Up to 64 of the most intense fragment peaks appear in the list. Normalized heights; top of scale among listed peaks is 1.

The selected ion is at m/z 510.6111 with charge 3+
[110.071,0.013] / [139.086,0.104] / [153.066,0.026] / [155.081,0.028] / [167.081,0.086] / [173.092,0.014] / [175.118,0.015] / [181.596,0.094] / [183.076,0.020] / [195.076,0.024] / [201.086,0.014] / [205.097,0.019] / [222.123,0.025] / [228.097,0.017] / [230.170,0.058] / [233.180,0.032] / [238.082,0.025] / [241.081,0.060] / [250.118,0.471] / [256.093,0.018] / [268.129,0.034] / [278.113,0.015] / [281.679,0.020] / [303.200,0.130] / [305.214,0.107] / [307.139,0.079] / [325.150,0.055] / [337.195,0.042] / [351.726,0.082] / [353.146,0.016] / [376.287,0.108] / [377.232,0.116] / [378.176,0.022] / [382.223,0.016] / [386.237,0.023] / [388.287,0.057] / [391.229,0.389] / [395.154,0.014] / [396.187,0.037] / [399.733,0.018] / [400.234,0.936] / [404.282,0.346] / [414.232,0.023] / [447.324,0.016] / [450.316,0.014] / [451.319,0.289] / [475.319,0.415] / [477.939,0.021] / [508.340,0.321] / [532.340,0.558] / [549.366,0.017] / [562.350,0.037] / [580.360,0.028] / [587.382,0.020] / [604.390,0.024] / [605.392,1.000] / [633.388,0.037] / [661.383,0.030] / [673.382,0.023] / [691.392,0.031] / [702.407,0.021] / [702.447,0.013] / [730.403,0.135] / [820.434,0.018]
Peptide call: (tmtpro)-VAGES(ph)PPGK(tmtpro) (prob. 99%)
Modified residues: a TMTpro tag on the N-terminus, phosphorylation on S5 and a TMTpro tag on K9
Chemical formula: C52[13C]14H111N12[15N]4O22P
Theoretical neutral mass: 1528.8148 Da
Precursor mass error: -2.1 ppm
Explained intensity: 53%
Bonds covered: 8 of 8
Species: Mus musculus
Interpreted peaks: {"PG internal": 155.08, "y3^2": 303.20, "cleaved tag": 305.21, "y4^2": 351.73, "a1": 376.29, "y5-H3PO4^2": 386.24, "b1": 404.28, "a2": 447.32, "y1": 451.32, "b2": 475.32, "y2": 508.34, "b3": 532.34, "y3-H2O": 587.38, "y3": 605.39, "a4": 633.39, "b4": 661.38, "y4": 702.45, "b5-H3PO4": 730.40}

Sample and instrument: The origin of the sample is Mus musculus. Sample conditions: strain: Collaborative Cross strains (mixed in multiplex); material: heart; treatment: fasted 6 hours; extract: Fe-NTA phosphopeptide enrichment; multiplexed samples: male and female mice of 58 Collaborative Cross strains plus pooled reference. The peptides result from digestion with trypsin. Ions fragmented via HCD.